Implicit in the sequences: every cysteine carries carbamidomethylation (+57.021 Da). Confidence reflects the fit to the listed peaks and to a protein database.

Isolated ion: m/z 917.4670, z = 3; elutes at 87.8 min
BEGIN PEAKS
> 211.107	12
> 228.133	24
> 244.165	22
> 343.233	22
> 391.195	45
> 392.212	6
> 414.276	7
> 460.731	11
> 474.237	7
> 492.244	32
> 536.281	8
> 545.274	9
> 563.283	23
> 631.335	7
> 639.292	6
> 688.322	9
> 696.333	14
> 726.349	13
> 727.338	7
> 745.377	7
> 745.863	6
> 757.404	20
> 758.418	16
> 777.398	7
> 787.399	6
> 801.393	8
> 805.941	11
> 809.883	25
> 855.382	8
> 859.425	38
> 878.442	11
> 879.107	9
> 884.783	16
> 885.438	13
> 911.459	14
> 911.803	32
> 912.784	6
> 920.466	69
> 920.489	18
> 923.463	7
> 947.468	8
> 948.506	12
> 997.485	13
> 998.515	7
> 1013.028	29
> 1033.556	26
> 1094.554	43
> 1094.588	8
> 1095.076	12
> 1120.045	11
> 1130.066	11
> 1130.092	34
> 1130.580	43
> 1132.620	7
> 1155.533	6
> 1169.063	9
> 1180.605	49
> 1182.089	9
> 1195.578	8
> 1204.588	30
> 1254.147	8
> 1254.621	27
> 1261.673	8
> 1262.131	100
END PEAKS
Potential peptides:
#1 VQYTAYEEGVHLVEVLYDEVAVPK (confidence 0.99)
Mass error: -2.1 ppm
Matched intensity: 74%
Bond coverage: 16 of 23
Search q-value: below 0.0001
Matched peaks:
ion	m/z
y22++	1262.131
y8	920.466
y21++	1180.605
b3	391.195
y19++	1094.554
b15++	859.425
y20++	1130.092
b4	492.244
p-NH3+++	911.803
b21++	1204.588
y18++	1013.028
y9	1033.556
b14++	809.883
b2	228.133
b5	563.283
y2	244.165
y3	343.233
y7	757.404
p-H2O+++	911.459
b6	726.349
b17++	997.485
y17++	948.506
b2-NH3	211.107
y8++	460.731
y14++	805.941
b20++	1169.063
b5-H2O	545.274
y11	1261.673
b21-H2O++	1195.578
b14-NH3++	801.393
b7	855.382
b13++	745.377
y10	1132.620
y4	414.276
b4-H2O	474.237
y11++	631.335
y21+++	787.399
b11++	639.292

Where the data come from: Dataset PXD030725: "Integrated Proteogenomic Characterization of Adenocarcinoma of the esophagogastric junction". Origin (species): Homo sapiens. Sample conditions: material: esophagogastric junction tissue. The protease used was trypsin. Mass spectrometer: autoflex.